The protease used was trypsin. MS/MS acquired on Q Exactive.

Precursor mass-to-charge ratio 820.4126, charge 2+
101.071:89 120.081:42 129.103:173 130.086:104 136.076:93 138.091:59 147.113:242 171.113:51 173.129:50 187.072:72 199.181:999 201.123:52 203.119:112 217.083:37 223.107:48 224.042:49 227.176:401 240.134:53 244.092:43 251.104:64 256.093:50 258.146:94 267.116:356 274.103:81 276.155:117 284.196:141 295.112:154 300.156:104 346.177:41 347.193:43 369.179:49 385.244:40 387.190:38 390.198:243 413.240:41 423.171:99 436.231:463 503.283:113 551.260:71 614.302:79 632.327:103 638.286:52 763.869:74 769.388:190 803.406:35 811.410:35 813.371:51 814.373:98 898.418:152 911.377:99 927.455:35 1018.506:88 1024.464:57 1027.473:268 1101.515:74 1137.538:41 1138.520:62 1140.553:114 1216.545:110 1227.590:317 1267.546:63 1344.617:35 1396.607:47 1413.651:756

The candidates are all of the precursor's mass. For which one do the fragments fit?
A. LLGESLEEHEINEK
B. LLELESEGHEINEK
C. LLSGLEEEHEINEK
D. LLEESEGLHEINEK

Which one? A, LLGESLEEHEINEK. The b and y ions that match come to 17 for A, 10 for B, 12 for C and 10 for D.

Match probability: 99%
Fragment ions:
mz,ion
147.113,y(1) +K
276.155,y(2) +E
390.198,y(3) +N
503.283,y(4) +I
632.327,y(5) +E
769.388,y(6) +H
898.418,y(7) +E
1027.473,y(8) +E
1140.553,y(9) +L
1227.590,y(10) +S
614.302,y(10)^2
1413.651,y(12) +GE
763.869,y(13)^2 +L
227.176,b(2) +LL
284.196,b(3) +G
413.240,b(4) +E
1137.538,b(10)
129.103,y(1)-18
130.086,y(1)-17
258.146,y(2)-18
1396.607,y(12)-17
199.181,a(2)
385.244,a(4)
811.410,parent-18^2
171.113,LG internal
173.129,SL-28 internal
187.072,GE internal
201.123,SL internal
217.083,ES internal
244.092,NE internal
256.093,GES-18 internal
274.103,GES internal
300.156,LGE internal
387.190,LGES internal